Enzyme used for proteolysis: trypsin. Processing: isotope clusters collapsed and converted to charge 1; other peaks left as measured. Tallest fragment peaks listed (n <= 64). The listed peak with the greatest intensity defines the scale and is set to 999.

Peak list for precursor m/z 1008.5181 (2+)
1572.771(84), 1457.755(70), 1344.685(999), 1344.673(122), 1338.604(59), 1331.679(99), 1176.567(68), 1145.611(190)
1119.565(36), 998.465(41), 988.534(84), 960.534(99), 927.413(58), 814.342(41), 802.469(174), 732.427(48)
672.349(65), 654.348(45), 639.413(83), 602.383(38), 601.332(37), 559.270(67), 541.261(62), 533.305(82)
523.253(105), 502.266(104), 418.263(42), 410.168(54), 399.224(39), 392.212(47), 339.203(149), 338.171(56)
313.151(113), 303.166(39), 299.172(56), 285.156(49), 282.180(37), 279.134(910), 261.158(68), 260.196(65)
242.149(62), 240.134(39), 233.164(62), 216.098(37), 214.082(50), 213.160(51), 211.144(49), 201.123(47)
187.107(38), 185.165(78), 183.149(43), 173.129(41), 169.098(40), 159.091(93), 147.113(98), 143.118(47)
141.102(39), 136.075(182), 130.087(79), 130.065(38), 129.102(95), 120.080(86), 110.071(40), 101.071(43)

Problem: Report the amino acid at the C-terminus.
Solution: Lysine, K.

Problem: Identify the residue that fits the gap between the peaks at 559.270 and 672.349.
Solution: The two peaks differ by 113.079; this matches leucine or isoleucine (L/I), residue mass 113.084.

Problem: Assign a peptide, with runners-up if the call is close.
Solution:
1. GSSVLDLPAGMGEAEALASLK: 99%

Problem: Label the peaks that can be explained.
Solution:
147.113	y1
260.196	y2
418.263	y4
602.383	y6
802.469	y8
988.534	y10
1119.565	y11
1176.567	y12
1344.685	y14
1457.755	y15
1572.771	y16
559.270	b6
672.349	b7
129.102	y1-H2O
130.087	y1-NH3
214.082	b3-H2O
313.151	b4-H2O
541.261	b6-H2O
654.348	b7-H2O
282.180	internal LPA
339.203	internal LPAG

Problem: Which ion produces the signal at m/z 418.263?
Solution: The ion at m/z 418.263 is y4, corresponding to the last 4 residues (ASLK), charge 1+.